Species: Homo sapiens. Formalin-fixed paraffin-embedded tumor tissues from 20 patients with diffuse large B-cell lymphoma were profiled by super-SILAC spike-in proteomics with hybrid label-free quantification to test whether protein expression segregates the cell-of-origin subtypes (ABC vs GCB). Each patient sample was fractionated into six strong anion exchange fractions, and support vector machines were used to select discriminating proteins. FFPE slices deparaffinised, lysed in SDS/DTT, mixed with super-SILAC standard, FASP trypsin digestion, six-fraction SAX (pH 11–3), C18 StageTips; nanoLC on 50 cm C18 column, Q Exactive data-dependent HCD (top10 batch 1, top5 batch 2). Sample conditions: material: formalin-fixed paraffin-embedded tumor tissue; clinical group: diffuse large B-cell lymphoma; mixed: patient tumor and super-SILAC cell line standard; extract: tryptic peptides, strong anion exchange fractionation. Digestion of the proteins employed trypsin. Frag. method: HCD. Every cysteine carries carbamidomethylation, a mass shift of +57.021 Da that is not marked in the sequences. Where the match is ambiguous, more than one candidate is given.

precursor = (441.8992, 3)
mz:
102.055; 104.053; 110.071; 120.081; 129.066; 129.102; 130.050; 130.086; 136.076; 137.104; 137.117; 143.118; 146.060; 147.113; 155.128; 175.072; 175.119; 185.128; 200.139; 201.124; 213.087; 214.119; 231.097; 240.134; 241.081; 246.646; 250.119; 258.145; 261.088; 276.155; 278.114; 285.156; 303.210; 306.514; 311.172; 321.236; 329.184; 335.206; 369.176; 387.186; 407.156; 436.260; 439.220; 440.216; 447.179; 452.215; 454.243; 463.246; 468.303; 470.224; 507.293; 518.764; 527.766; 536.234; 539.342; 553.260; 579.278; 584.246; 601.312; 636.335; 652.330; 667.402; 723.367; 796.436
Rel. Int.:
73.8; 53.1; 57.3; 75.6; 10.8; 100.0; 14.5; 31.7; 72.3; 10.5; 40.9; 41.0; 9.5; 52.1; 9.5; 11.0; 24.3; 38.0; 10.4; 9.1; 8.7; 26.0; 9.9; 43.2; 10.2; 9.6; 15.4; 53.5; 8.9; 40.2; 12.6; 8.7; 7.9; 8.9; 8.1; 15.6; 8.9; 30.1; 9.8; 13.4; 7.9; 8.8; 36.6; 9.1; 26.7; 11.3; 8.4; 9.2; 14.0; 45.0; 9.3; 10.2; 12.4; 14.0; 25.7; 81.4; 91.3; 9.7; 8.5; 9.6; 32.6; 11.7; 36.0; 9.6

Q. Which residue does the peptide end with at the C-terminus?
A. That is lysine (K).

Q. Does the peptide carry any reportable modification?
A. No modifications to list.

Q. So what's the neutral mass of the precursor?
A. M = (m/z − 1.00728) × 3 = 1322.676 Da.

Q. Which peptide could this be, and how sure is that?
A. EKETLAVNYEK
Confidence: almost certain

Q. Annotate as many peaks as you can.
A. 147.113 y1 +K | 276.155 y2 +E | 439.220 y3 +Y | 553.260 y4 +N | 652.330 y5 +V | 723.367 y6 +A | 258.145 b2 +EK | 387.186 b3 +E | 129.102 y1-H2O | 130.086 y1-NH3 | 536.234 y4-NH3 | 240.134 b2-H2O | 369.176 b3-H2O | 470.224 b4-H2O | 102.055 a1 | 285.156 internal AVN | 407.156 internal NYE | 136.076 Y immonium

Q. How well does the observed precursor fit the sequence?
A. With a calculated m/z of 441.8979, the error comes to +3.0 ppm.

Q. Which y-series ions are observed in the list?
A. y1, y2, y3, y4, y5 and y6.